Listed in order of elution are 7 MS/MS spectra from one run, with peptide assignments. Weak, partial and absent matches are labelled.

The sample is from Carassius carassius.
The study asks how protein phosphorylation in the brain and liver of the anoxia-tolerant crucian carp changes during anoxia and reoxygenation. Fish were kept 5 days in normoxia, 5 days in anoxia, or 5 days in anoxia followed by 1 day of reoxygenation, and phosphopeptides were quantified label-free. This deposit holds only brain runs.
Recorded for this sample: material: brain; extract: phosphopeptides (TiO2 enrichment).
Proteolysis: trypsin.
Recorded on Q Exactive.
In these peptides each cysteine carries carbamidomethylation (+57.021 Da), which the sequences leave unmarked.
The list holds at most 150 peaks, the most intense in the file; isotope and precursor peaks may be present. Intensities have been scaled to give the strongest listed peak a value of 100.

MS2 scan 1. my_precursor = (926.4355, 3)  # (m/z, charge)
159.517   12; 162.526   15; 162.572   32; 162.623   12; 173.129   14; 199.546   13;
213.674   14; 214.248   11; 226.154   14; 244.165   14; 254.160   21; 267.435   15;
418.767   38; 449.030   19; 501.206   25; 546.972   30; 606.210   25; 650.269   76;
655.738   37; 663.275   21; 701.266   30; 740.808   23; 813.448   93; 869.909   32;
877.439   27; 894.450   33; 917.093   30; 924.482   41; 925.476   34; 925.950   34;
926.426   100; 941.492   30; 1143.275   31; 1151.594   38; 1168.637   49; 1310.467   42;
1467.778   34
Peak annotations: 244.165 = y2 +PK | 813.448 = y7 | 941.492 = y8 +Q | 1168.637 = y10 +QV | 501.206 = b4 | 606.210 = b10(2+) | 1310.467 = b11 +V | 655.738 = b11(2+) | 226.154 = y2-H2O | 924.482 = y8-NH3 | 1151.594 = y10-NH3 | 701.266 = b6-H3PO4 | 869.909 = b16-H3PO4(2+)
First choice: RDNDMS[Phospho]PSNNVVSIQVQPTENKPK, 85%; RDNDMSPS[Phospho]NNVVSIQVQPTENKPK, 5%
The doubt is over which residue is modified.
PTMs: phosphorylation on S6 | Share of listed intensity explained: 41% | Cleavages seen: 7 of 23

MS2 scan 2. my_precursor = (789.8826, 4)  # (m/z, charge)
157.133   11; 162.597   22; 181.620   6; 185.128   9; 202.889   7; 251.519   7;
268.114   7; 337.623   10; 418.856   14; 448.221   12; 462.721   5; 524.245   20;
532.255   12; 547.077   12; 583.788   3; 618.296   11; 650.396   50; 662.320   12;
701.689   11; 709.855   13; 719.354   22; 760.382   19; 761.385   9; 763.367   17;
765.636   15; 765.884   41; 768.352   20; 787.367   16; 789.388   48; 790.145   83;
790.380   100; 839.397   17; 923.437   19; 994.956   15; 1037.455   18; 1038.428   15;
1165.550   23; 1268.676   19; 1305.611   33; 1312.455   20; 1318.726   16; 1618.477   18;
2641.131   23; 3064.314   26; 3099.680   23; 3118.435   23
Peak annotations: 185.128 = b2 +AL | 524.245 = b5 +SDH | 923.437 = b8 +HVY | 662.320 = b12(2+) | 768.352 = y7-H3PO4 | 1305.611 = b12-H2O | 709.855 = b13-H2O(2+) | 157.133 = a2
First choice: ALSDHHVYLEGTLLKPNMVTAGHSCPT[Phospho]K, 65%; ALSDHHVYLEGTLLKPNMVTAGHS[Phospho]CPTK, 25%
The doubt is over which residue is modified.

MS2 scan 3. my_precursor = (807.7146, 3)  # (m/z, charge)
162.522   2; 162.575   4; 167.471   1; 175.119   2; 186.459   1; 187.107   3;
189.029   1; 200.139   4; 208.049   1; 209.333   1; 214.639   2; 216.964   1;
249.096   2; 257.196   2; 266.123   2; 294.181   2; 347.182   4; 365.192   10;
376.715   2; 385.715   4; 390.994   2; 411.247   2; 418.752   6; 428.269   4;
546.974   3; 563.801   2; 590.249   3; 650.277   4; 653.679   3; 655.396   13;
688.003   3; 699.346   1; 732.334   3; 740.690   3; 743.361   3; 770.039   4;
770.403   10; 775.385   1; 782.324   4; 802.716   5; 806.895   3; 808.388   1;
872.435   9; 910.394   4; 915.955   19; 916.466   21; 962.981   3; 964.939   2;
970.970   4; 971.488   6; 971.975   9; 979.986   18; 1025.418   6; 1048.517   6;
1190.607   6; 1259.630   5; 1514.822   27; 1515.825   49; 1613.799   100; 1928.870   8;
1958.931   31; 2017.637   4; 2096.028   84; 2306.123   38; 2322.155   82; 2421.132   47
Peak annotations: 175.119 = y1 +R | 428.269 = y3 +PR | 214.639 = y3(2+) | 655.396 = y5 +NI | 385.715 = y6(2+) +D | 563.801 = y9(2+) +QID | 1928.870 = y17 | 964.939 = y17(2+) | 365.192 = b3 +NLH | 411.247 = y3-NH3 | 376.715 = y6-H2O(2+) | 770.403 = y14-H3PO4(2+) | 872.435 = y16-H3PO4(2+) | 915.955 = y17-H3PO4(2+) | 979.986 = y18-H3PO4(2+) | 2096.028 = y19-H3PO4 | 1048.517 = y19-H3PO4(2+) | 347.182 = b3-H2O | 200.139 = a2
First choice: NLHQSGFSLSGS[Phospho]QIDDNIPRR, 40%; NLHQSGFS[Phospho]LSGSQIDDNIPRR, 35%; NLHQSGFSLS[Phospho]GSQIDDNIPRR, 25%
The doubt is over which residue is modified.
Protein match: Dihydropyrimidinase-related protein 2 (LOC113109711, A0A6P6Q720)

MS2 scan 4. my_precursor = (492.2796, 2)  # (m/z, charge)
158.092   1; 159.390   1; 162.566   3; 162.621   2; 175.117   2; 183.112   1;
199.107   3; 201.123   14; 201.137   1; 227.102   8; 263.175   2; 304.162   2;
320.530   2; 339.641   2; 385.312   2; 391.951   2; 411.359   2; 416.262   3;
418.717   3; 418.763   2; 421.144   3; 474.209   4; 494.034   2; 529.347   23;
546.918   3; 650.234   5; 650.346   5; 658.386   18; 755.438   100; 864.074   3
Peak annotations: 175.117 = y1 +R | 416.262 = y3 +LQ | 529.347 = y4 +L | 658.386 = y5 +E | 755.438 = y6 +P | 158.092 = y1-NH3 | 201.123 = a2 | 199.107 = internal PE-CO | 227.102 = internal PE
First choice: DLPELLQR, 99%
PTMs: none | Share of listed intensity explained: 77% | Cleavages seen: 5 of 7

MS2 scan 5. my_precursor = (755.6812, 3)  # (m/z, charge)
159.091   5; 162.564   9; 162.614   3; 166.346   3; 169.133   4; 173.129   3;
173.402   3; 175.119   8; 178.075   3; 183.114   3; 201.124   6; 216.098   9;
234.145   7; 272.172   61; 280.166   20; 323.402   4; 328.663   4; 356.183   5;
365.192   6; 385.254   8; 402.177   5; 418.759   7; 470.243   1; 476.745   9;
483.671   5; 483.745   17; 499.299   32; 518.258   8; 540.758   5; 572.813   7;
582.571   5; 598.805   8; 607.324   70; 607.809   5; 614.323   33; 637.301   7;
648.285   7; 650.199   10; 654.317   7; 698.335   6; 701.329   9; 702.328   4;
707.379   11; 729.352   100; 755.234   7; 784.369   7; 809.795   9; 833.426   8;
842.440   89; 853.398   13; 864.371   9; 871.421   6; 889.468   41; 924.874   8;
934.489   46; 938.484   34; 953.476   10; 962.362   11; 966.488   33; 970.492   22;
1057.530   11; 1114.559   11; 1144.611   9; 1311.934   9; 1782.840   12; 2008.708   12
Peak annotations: 175.119 = y1 +R | 272.172 = y2 +P | 385.254 = y3 +I | 499.299 = y4 +N | 614.323 = y5 +D | 729.352 = y6 +D | 842.440 = y7 +I | 970.492 = y8 +Q | 1057.530 = y9 +S | 1114.559 = y10 +G | 365.192 = b3 +NLH | 637.301 = b6 +QSG | 784.369 = b7 +F | 648.285 = b12(2+) | 953.476 = y8-NH3 | 476.745 = y8-H2O(2+) | 853.398 = b8-H3PO4 | 966.488 = b9-H3PO4 | 483.745 = b9-H3PO4(2+) | 173.129 = internal LS-CO | 183.114 = internal LS-H2O | 201.124 = internal LS | 216.098 = internal QS
First choice: NLHQSGFS[Phospho]LSGSQIDDNIPR, 90%; NLHQSGFSLS[Phospho]GSQIDDNIPR, 5%
The doubt is over which residue is modified.
PTMs: phosphorylation on S8 | Share of listed intensity explained: 52% | Cleavages seen: 13 of 19 | Protein match: Dihydropyrimidinase-related protein 2 (LOC113109711, A0A6P6Q720)

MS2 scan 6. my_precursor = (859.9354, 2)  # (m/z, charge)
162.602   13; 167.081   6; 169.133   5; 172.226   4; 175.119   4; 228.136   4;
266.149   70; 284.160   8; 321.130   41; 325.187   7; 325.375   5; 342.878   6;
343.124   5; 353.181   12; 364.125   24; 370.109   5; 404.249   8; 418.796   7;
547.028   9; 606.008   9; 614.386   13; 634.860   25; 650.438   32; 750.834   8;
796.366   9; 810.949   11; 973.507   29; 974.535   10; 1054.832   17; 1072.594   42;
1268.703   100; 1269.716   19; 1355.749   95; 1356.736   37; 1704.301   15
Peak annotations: 404.249 = y4 | 614.386 = y6 +PI | 973.507 = y9 +EET | 1072.594 = y10 +V | 1268.703 = y12 +PV | 634.860 = y12(2+) | 1355.749 = y13 +S | 364.125 = b3 +S[Phospho]PV | 167.081 = b2-H3PO4 | 266.149 = b3-H3PO4 | 353.181 = b4-H3PO4 | 810.949 = prec-H3PO4(2+) | 284.160 = internal PVS | 1269.716 = y12 M+1
First choice: S[Phospho]PVSPVVEETPIGSIK, 90%
PTMs: phosphorylation on S1 | Share of listed intensity explained: 65% | Cleavages seen: 6 of 15 | Protein match: Ankyrin-2b isoform X1 (ank2b, A0A6P6PQP8)

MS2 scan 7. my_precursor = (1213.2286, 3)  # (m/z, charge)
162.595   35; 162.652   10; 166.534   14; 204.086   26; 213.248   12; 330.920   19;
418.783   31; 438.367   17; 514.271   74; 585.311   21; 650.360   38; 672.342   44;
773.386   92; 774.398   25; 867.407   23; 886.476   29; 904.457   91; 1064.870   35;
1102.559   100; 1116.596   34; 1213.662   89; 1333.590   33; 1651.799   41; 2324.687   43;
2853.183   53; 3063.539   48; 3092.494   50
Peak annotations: 514.271 = y5 | 585.311 = y6 +A | 672.342 = y7 +S | 773.386 = y8 +T | 886.476 = y9 +L | 1102.559 = y11 +SE | 1116.596 = b10
First choice: STPTRPYISITAQS[Phospho]STESAQDAYSELTSAGPANR, 15%; STPTRPYISITAQSS[Phospho]TESAQDAYSELTSAGPANR, 10%; STPTRPYISITAQSSTES[Phospho]AQDAYSELTSAGPANR, 10%; STPTRPYISIT[Phospho]AQSSTESAQDAYSELTSAGPANR, 5%; something unlisted, 60%
The doubt is over which residue is modified.